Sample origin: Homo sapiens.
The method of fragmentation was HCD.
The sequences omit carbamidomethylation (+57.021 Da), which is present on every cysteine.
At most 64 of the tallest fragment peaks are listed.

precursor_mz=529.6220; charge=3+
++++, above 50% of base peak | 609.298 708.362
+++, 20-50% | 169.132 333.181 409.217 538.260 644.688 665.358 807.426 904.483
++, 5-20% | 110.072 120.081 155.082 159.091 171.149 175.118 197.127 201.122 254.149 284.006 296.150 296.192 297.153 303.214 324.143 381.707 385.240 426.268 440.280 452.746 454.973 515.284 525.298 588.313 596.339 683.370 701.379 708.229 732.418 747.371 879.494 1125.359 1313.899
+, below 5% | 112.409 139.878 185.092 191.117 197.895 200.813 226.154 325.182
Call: PGVSLAASPVVAEYAR (99%)
Formula: C71H115N19O22
Explained intensity: 68%
Backbone bonds with an ion: 11 of 15
From protein: Lck-interacting transmembrane adapter 1 (LIME1, Q9H400)
Protein's organism: Homo sapiens
Explained peaks: 155.082 (b2), 169.132 (int(PV-CO)), 175.118 (y1), 185.092 (int(SP)), 197.127 (int(PV)), 201.122 (int(SL)), 226.154 (a3), 254.149 (b3), 296.150 (y5-H2O 2+), 409.217 (y3), 452.746 (y8 2+), 525.298 (b6), 538.260 (y4), 596.339 (b7), 609.298 (y5), 665.358 (b8-H2O), 683.370 (b8), 708.362 (y6), 807.426 (y7), 879.494 (b10), 904.483 (y8)